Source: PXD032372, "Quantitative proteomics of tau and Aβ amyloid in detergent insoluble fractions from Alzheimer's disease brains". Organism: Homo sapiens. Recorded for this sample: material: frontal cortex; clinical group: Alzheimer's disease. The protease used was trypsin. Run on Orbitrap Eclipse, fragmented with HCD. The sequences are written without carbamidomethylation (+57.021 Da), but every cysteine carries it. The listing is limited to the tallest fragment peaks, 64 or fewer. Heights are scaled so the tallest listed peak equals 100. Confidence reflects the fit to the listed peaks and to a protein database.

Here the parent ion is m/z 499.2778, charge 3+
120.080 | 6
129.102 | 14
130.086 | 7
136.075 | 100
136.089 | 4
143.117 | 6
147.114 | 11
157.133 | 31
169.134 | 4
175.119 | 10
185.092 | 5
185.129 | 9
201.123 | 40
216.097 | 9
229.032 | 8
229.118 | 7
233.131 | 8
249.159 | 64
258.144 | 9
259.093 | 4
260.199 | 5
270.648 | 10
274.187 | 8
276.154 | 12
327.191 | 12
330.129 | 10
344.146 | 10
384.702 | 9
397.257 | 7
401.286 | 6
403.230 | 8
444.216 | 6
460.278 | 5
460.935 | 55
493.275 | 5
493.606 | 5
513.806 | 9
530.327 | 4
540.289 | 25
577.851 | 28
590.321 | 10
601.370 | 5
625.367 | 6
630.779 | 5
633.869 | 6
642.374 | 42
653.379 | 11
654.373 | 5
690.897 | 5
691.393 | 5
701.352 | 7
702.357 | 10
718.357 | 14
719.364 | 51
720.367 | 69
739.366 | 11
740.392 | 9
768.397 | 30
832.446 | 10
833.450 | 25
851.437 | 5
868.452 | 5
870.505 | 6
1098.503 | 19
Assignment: DPEKRPTAAELLR [fairly high, 90%]
Modified residues: none | Calculated monoisotopic mass: 1494.8154 Da | Intensity explained: 20% | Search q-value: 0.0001 | Precursor neutral mass: 1494.812 Da
Peaks accounted for: 460.935 is y12^3; 642.374 is y11^2; 577.851 is y10^2; 175.119 is y1; 513.806 is y9^2; 870.505 is y8; 401.286 is y3; 633.869 is y11-NH3^2; 493.606 is p-NH3^3; 185.092 is a2; 691.393 is y12^2 isotope; 493.275 is p-H2O^3; 690.897 is y12^2; 601.370 is y5; 530.327 is y4
Likely interfering peptide: DIDIHEVR, 2+, precursor 498.76. Ions: 229.118 is b2; 274.187 is y2; 344.146 is b3; 403.230 is y3; 540.289 is y4; 768.397 is y6